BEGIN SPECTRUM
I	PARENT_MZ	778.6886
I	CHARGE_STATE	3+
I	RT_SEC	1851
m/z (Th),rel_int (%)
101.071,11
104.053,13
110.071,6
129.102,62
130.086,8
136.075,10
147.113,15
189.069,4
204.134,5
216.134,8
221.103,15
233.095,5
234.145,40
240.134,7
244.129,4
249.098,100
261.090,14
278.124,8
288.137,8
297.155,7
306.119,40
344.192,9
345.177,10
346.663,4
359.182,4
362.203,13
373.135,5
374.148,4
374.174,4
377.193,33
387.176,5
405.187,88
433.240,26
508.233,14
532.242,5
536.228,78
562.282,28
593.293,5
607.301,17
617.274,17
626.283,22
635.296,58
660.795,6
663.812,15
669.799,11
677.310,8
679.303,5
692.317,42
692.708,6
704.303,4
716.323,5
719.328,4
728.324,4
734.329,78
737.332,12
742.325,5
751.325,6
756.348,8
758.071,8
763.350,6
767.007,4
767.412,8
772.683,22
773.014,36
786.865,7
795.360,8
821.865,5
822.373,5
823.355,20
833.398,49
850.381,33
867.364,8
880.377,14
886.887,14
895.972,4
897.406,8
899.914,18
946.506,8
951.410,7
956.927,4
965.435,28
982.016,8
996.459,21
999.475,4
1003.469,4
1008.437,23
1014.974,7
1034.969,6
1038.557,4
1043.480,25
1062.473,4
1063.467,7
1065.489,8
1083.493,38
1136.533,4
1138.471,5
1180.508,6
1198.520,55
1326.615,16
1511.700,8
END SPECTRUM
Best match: HQ(-nh3)GVMVGMGQKDSYVGDEAQSK (0.75)
Measured neutral mass: 2333.044 Da
Marked peaks:
147.113: y1
234.145: y2
362.203: y3
433.240: y4
562.282: y5
677.310: y6
734.329: y7
833.398: y8
996.459: y9
1083.493: y10
1198.520: y11
1326.615: y12
663.812: y12^2
1511.700: y14
756.348: y14^2
821.865: y15^2
850.381: y16^2
899.914: y17^2
965.435: y18^2
1014.974: y19^2
1043.480: y20^2
249.098: b2
306.119: b3
405.187: b4
536.228: b5
635.296: b6
692.317: b7
346.663: b7^2
823.355: b8
880.377: b9
1008.437: b10
1136.533: b11
626.283: b12^2
669.799: b13^2
751.325: b14^2
886.887: b17^2
951.410: b18^2
129.102: y1-H2O
130.086: y1-NH3
216.134: y2-H2O
344.192: y3-H2O
345.177: y3-NH3
716.323: y7-H2O
1065.489: y10-H2O
1180.508: y11-H2O
719.328: y13-NH3^2
956.927: y18-NH3^2
1034.969: y20-NH3^2
387.176: b4-H2O
660.795: b13-H2O^2
742.325: b14-H2O^2
221.103: a2
278.124: a3
377.193: a4
508.233: a5
607.301: a6
795.360: a8
772.683: p-H2O^3
773.014: p-NH3^3
189.069: internal GM
244.129: internal KD
288.137: internal GVM
373.135: internal GDEA
374.148: internal GMGQ
101.071: Q immonium
104.053: M immonium
110.071: H immonium
136.075: Y immonium
822.373: y15^2 isotope

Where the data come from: The specimen is from Homo sapiens. The sample: material: right atrium biopsy; clinical group: mitral valve regurgitation; fraction: 2. The protease here was trypsin. Fragmentation: HCD; instrument: Q Exactive.